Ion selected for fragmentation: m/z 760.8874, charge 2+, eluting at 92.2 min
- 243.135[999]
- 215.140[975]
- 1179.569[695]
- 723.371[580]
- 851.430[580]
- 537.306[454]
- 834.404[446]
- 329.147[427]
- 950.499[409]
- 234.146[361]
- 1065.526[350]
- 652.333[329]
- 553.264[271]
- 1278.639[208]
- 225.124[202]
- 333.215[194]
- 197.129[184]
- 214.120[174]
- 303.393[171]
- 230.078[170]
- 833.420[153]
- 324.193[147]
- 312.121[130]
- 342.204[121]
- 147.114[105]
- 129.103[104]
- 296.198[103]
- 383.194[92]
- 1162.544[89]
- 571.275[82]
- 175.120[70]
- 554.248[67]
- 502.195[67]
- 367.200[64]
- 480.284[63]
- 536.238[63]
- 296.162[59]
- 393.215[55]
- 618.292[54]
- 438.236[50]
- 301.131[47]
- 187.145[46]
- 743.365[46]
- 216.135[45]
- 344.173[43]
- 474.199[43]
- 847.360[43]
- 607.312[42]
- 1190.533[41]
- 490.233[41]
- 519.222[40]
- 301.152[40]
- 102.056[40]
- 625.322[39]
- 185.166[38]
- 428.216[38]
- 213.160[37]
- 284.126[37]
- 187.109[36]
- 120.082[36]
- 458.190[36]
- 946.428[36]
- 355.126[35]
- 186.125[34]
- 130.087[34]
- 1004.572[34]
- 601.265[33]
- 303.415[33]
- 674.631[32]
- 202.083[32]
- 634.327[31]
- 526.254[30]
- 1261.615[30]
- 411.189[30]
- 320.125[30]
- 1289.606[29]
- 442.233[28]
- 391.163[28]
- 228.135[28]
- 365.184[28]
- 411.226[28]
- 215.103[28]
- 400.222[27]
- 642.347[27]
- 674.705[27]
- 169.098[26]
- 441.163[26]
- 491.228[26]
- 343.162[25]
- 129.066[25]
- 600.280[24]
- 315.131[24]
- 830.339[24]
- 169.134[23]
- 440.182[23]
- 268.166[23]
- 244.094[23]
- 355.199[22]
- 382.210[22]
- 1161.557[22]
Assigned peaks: 147.11 -> y1; 234.15 -> y2; 333.22 -> y3; 480.28 -> y4; 537.31 -> y5; 652.33 -> y6; 723.37 -> y7; 851.43 -> y8; 950.50 -> y9; 1065.53 -> y10; 1179.57 -> y11; 1278.64 -> y12; 243.14 -> b2; 342.20 -> b3; 571.28 -> b5; 129.10 -> y1-H2O; 130.09 -> y1-NH3; 216.14 -> y2-H2O; 634.33 -> y6-H2O; 833.42 -> y8-H2O; 834.40 -> y8-NH3; 1161.56 -> y11-H2O; 1162.54 -> y11-NH3; 1261.62 -> y12-NH3; 225.12 -> b2-H2O; 324.19 -> b3-H2O; 438.24 -> b4-H2O; 553.26 -> b5-H2O; 554.25 -> b5-NH3; 102.06 -> a1; 215.14 -> a2; 169.10 -> internal VS-H2O; 185.17 -> internal LV-CO; 186.13 -> internal VN-CO; 187.11 -> internal VS; 202.08 -> internal ND-CO; 213.16 -> internal LV; 214.12 -> internal VN; 215.10 -> internal DV; 228.14 -> internal VQ; 230.08 -> internal ND; 244.09 -> internal ADG; 315.13 -> internal QAD; 320.13 -> internal DGF; 329.15 -> internal VND; 343.16 -> internal DVQ; 391.16 -> internal ADGF; 428.22 -> internal VNDV; 442.23 -> internal LVND; 120.08 -> immonium F
Peptide call: ELVNDVQADGFVSK, 99%
Modified residues: none; Chemical formula: C66H105N17O24; Monoisotopic mass: 1519.7518 Da; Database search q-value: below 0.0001; Species: Drosophila melanogaster; Observed mass: 1519.760 Da; Order not fixed by the main ion series: E1-L2

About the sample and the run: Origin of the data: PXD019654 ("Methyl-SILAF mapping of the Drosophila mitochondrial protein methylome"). The analysed material came from Drosophila melanogaster. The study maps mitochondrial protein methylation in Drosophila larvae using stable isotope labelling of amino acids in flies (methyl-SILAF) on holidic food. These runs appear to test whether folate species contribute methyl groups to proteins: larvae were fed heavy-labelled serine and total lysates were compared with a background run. Digestion protease: trypsin. Fragmentation = HCD.